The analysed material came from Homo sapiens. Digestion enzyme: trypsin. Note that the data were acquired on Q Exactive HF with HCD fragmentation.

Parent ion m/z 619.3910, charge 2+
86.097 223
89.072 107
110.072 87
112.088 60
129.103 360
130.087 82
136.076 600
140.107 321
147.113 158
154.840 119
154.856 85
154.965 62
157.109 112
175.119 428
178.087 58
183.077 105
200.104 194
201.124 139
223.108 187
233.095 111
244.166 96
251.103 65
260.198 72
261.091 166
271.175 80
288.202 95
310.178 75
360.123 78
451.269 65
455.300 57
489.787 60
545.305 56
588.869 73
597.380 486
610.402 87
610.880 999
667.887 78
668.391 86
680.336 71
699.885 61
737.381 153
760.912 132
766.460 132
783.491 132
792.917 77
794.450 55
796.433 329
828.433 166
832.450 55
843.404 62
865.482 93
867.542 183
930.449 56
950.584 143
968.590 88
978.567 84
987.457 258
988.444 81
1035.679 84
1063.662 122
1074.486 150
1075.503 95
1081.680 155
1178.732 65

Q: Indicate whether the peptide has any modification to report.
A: Yes, namely propionylation on K8.

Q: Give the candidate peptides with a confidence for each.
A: RLTPQAVK[Propionyl]IR
Match confidence: probable

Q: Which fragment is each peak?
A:
ion	m/z
y1	175.12
y2	288.20
y7	867.54
y8	968.59
y9	1081.68
b7	766.46
b8	950.58
b9	1063.66
y1-H2O	157.11
y2-NH3	271.18
y3-NH3	455.30
b4-NH3	451.27
precursor-NH3(2+)	610.88
immonium L/I	86.10
immonium R-NH3	112.09

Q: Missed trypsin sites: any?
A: Cleavage was missed after R1, for a total of 1.